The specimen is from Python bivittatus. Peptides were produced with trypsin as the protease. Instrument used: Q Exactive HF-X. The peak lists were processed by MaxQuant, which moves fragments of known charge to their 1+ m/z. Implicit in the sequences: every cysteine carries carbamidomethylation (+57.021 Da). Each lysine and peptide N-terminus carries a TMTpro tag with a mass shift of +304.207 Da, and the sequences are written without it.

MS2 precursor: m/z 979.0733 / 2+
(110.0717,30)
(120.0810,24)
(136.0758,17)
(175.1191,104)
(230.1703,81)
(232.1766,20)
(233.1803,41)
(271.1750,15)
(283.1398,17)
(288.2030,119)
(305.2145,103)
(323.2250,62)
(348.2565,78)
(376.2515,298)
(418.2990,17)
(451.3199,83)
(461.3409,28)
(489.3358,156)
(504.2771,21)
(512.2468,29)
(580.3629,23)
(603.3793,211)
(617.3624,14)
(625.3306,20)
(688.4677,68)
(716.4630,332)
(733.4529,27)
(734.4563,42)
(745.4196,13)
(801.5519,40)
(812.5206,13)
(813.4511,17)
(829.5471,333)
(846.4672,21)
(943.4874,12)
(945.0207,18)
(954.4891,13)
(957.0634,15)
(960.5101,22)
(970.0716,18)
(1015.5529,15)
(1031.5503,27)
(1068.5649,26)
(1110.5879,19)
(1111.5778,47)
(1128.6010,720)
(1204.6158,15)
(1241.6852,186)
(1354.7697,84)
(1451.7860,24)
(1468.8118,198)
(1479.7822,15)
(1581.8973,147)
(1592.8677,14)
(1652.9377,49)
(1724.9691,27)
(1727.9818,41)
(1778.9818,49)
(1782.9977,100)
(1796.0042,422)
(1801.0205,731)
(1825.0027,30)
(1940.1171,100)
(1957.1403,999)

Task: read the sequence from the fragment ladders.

Taking the precursor at m/z 979.0733 with its charge of 2+, we get a neutral mass of 1956.132 Da.

Beginning at water plus a proton (19.018), read the y ions from the C-terminus:
y1 175.1191: +156.1013 = R
y2 288.2030: +113.0839 = L/I
y4 504.2771: +216.0741 = a gap consistent with D + T, or E + S
y5 617.3624: +113.0853 = L/I
y6 745.4196: +128.0572 = Q
y7 846.4672: +101.0476 = T
y8 960.5101: +114.0429 = N
y9 1031.5503: +71.0402 = A
y10 1128.6010: +97.0507 = P
y11 1241.6852: +113.0842 = L/I
y12 1354.7697: +113.0845 = L/I
y13 1468.8118: +114.0421 = N
y14 1581.8973: +113.0855 = L/I
From the last y ion up to MH+: 375.24 = A with the terminal +304.21

b ions, from the N-terminus, starting at a proton (1.007):
b1 376.2515: +375.2442 = A with the terminal +304.21
b2 489.3358: +113.0843 = L/I
b3 603.3793: +114.0435 = N
b4 716.4630: +113.0837 = L/I
b5 829.5471: +113.0841 = L/I

From these steps alone: ALNLLPANTQL(216.0741 Da)LR. L stands for leucine or isoleucine, which have the same mass.

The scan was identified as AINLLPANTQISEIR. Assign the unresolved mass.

- SE: calculated 216.075, observed 216.0741
The whole peptide comes to 1956.133 Da, against 1956.132 measured.

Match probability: 99%
Fragment ions: 175.12 -> y1, 288.20 -> y2, 504.28 -> y4, 617.36 -> y5, 745.42 -> y6, 846.47 -> y7, 960.51 -> y8, 1031.55 -> y9, 1128.60 -> y10, 1241.69 -> y11, 1354.77 -> y12, 1468.81 -> y13, 1581.90 -> y14, 376.25 -> b1, 489.34 -> b2, 603.38 -> b3, 716.46 -> b4, 829.55 -> b5, 271.18 -> y2-NH3, 943.49 -> y8-NH3, 1110.59 -> y10-H2O, 1111.58 -> y10-NH3, 1451.79 -> y13-NH3, 812.52 -> b5-NH3, 348.26 -> a1, 461.34 -> a2, 688.47 -> a4, 801.55 -> a5, 970.07 -> parent-H2O++, 1957.14 -> parent, 283.14 -> int PAN, 512.25 -> int PANTQ, 625.33 -> int PANTQI, 305.21 -> tag ion